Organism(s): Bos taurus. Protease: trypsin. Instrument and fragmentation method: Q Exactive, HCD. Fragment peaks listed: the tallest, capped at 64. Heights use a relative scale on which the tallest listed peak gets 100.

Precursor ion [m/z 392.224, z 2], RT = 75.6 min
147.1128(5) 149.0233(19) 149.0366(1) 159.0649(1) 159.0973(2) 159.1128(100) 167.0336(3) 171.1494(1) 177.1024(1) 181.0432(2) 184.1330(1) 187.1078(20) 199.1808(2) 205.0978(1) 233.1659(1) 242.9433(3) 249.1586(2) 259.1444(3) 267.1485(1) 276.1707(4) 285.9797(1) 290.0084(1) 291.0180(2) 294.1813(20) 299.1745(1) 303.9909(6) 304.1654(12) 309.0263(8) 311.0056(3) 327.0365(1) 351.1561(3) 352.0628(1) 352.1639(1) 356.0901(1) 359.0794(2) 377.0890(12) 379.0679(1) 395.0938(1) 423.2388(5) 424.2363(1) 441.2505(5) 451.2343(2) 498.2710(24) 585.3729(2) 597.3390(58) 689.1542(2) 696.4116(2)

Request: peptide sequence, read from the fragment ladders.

Since the precursor at m/z 392.224 has charge 2+, its neutral mass is 782.433 Da.

y-ion series, C-terminus onward, starting at 19.018 (water plus a proton):
y1 147.1128: +128.0950 = K
y2 294.1813: +147.0685 = F
y3 441.2505: +147.0692 = F
y4 498.2710: +57.0205 = G
y5 597.3390: +99.0680 = V
y6 696.4116: +99.0726 = V
From the last y ion to the intact peptide (MH+): 87.03 = S

Peptide match SVVGFFK; calc. mass 782.433 Da.

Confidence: near certain, 99%
Ion assignments:
mz,ion
147.1128,y1
294.1813,y2
441.2505,y3
498.2710,y4
597.3390,y5
299.1745,y5 2+
696.4116,y6
187.1078,b2
276.1707,y2-H2O
423.2388,y3-H2O
159.1128,a2
177.1024,int. GF-CO
205.0978,int. GF
304.1654,int. VGF
352.1639,int. GFF
451.2343,int. VGFF